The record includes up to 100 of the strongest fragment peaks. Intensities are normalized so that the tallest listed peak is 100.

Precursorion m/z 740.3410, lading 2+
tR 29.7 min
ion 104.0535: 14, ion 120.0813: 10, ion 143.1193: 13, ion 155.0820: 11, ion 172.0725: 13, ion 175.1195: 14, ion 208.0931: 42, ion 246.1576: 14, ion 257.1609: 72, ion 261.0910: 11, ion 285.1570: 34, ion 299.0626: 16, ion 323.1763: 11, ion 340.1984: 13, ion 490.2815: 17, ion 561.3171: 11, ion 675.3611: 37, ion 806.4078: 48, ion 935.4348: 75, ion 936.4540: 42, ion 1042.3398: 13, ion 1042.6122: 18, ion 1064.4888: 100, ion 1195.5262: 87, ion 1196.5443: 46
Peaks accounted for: 175.1195 (y1 +R), 246.1576 (y2 +A), 490.2815 (y4 +ML), 561.3171 (y5 +A), 675.3611 (y6 +N), 806.4078 (y7 +M), 935.4348 (y8 +E), 1064.4888 (y9 +E), 1195.5262 (y10 +M), 172.0725 (b3 +GGG), 285.1570 (b4 +L), 257.1609 (a4), 261.0910 (int ME), 104.0535 (immonium M)
First choice: GGGLMEEMNAMLAR - firm
Mods: none; Formula: C59H102N18O20S3; Precursor mass error: -0.4 ppm; Backbone bonds with an ion: 10 of 13; Protein: Vasodilator-stimulated phosphoprotein (VASP, P50552); Taxon: Homo sapiens; Cleavage: one end was not made by the enzyme; Order not shown by the fragments: M11-L12

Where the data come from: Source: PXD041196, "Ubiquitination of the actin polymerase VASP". organism=Homo sapiens. The sample: strain: HEK293; material: immunoprecipitated Myc-VASP gel band; genotype: overexpression of Myc-tagged human VASP; treatment: MG-132; dose: 10 µM; time: 1 h; extract: Myc immunoprecipitation. Peptides were produced with trypsin as the protease. Mass spectrometer Q Exactive HF, fragmentation HCD.